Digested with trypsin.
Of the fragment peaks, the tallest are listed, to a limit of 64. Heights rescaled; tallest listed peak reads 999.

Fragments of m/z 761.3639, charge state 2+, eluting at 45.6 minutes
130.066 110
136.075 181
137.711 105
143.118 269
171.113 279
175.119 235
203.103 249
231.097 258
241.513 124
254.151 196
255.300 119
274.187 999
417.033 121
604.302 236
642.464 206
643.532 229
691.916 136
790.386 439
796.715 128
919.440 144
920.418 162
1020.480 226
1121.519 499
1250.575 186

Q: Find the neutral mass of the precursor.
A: Applying (m/z − 1.00728) × 2 yields 1520.713 Da.

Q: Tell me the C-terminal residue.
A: Arginine, symbol R.

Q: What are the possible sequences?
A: VATETTEWQSDVR (99%)

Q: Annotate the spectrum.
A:
  274.187 y2
  1121.519 y9
  790.386 y6
  171.113 b2
  143.118 a2
  231.097 internal TE
  203.103 internal TT
  604.302 y5
  175.119 y1
  1020.480 y8
  254.151 b3-H2O
  1250.575 y10
  919.440 y7

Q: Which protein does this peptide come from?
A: Lankamycin synthase (PTSG_07899, F2UGN1, Salpingoeca rosetta), residues 5374 to 5386.

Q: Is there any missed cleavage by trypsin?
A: No site was missed.